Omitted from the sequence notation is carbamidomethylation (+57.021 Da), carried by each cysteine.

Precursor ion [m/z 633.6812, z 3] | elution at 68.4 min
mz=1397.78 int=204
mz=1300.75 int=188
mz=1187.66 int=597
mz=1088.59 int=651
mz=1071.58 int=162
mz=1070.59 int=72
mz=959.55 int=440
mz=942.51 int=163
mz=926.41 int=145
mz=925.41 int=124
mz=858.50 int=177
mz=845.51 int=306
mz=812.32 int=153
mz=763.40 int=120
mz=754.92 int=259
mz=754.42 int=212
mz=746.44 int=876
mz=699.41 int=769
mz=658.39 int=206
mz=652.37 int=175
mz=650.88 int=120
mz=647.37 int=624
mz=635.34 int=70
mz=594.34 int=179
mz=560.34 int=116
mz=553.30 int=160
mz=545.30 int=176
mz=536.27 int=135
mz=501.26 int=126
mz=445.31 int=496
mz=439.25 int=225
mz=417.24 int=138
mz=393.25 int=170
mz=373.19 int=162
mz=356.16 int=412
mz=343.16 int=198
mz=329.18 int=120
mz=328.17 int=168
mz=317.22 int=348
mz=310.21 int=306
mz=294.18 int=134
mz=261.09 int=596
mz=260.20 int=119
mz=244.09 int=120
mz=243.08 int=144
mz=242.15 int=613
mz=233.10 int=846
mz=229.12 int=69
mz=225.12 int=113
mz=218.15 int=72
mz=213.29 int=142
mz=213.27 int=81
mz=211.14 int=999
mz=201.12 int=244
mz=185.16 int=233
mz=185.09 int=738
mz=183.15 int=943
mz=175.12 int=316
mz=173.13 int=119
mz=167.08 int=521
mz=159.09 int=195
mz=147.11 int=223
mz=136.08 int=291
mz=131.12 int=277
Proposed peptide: EMLQPLVENVVSDKGLK (near certain, 99%)
Modifications: none
Formula: C83H143N21O27S
Precursor mass error: +1.8 ppm
Measured neutral mass: 1898.022 Da
Peak assignments:
| m/z | ion |
|---|---|
| 211.14 | int(PL) |
| 183.15 | int(PL-CO) |
| 746.44 | y7 |
| 233.10 | a2 |
| 699.41 | y13^2 |
| 1088.59 | y10 |
| 647.37 | y6 |
| 242.15 | int(LQ) |
| 1187.66 | y11 |
| 261.09 | b2 |
| 445.31 | y4 |
| 959.55 | y9 |
| 356.16 | b3-H2O |
| 317.22 | y3 |
| 845.51 | y8 |
| 310.21 | int(PLV) |
| 754.92 | y14-NH3^2 |
| 201.12 | int(VE-CO) |
| 439.25 | int(PLVE) |
| 147.11 | y1 |
| 754.42 | y14-H2O^2 |
| 343.16 | int(VEN) |
| 1300.75 | y12 |
| 594.34 | y11^2 |
| 652.37 | int(PLVENV) |
| 942.51 | y9-NH3 |
| 373.19 | int(MLQ) |
| 1071.58 | y10-NH3 |
| 553.30 | int(PLVEN) |
| 243.08 | b2-H2O |
| 244.09 | int(EN) |
| 650.88 | y12^2 |
| 260.20 | y2 |
| 560.34 | y5 |
| 1070.59 | y10-H2O |
| 229.12 | int(VE) |

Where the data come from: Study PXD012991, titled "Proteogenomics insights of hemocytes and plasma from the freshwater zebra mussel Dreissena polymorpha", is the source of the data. Sample origin: Dreissena polymorpha. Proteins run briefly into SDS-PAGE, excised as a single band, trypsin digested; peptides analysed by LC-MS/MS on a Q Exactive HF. The digestion used trypsin.